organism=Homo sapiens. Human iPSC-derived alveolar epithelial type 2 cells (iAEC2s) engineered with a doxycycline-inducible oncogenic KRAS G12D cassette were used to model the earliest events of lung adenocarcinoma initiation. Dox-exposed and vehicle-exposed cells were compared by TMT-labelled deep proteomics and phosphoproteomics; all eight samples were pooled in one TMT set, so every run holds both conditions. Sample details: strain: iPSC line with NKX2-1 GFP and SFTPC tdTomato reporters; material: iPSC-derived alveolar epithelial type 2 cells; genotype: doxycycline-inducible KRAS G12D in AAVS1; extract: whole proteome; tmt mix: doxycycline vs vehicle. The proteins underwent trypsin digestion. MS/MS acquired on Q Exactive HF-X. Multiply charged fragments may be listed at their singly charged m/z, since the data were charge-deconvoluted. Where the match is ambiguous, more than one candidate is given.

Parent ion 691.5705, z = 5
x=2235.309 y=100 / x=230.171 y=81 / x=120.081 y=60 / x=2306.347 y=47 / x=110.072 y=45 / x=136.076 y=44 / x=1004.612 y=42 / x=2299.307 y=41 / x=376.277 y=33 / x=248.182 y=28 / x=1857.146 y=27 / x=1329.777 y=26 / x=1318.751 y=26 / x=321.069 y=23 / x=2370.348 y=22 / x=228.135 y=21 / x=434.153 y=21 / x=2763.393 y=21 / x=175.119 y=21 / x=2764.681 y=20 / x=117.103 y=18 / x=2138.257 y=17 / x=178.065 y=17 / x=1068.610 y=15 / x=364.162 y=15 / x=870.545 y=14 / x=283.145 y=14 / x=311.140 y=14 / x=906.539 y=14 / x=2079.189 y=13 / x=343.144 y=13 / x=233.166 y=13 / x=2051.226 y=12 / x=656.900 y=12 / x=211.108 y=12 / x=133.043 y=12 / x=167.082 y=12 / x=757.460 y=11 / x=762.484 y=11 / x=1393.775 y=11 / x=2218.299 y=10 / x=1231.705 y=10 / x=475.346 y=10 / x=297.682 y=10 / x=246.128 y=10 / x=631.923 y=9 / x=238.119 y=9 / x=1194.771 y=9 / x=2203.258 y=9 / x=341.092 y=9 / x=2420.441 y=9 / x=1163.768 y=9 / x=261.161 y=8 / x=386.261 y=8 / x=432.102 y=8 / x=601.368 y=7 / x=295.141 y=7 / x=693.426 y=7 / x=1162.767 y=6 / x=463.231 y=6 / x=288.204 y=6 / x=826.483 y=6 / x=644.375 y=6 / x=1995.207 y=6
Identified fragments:
m/z 175.119: y1
m/z 826.483: y4
m/z 1068.610: y6
m/z 1393.775: y9
m/z 2299.307: y16
m/z 2370.348: y17
m/z 228.135: b2
m/z 762.484: y4-CH4SO
m/z 1004.612: y6-CH4SO
m/z 1329.777: y9-CH4SO
m/z 1857.146: y12-CH4SO
m/z 2051.226: y14-CH4SO
m/z 2138.257: y15-CH4SO
m/z 2235.309: y16-CH4SO
m/z 2306.347: y17-CH4SO
m/z 211.108: b2-NH3
m/z 434.153: C(cam)C(cam)L internal
m/z 110.072: immonium H
m/z 120.081: immonium F
m/z 133.043: immonium C(cam)
m/z 136.076: immonium Y
m/z 230.171: tag ion
Top candidate: VQC(cam)C(cam)LYFIAPSGHGLK(tmt)PLDIEFM(ox)K(tmt)R
Estimated probability: 0.90
Not ruled out: -
Theoretical neutral mass: 3452.8177 Da | Mass error: -0.5 ppm | Protein match: Septin-7 (SEPTIN7, Q16181) | Neutral mass: 3452.816 Da | Residues the ladder does not order: V1-Q2, C3-I8, P10-K16, P17-D19, I20-E21, F22-K24